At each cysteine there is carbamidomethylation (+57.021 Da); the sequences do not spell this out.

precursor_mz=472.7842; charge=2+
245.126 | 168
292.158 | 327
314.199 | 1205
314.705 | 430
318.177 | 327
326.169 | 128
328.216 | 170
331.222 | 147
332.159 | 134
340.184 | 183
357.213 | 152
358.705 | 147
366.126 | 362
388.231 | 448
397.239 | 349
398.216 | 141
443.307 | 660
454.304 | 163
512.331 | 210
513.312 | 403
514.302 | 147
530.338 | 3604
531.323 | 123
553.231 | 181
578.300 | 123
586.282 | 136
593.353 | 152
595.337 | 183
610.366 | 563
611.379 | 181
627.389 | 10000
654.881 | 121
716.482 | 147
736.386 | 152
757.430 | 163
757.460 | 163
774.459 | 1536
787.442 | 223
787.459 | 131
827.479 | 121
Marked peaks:
m/z 318.177: y_3
m/z 530.338: y_5
m/z 774.459: y_7
m/z 514.302: b_5
m/z 627.389: b_6
m/z 513.312: y_5-NH3
m/z 757.430: y_7-NH3
Interpretation: IGMLVLGNK, probability 45%
Neutral mass: 943.554 Da

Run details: Sample: Homo sapiens. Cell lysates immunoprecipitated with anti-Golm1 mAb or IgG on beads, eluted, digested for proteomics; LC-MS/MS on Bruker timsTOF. Protein digestion was performed with trypsin. Instrument = Bruker Daltonics timsTOF series.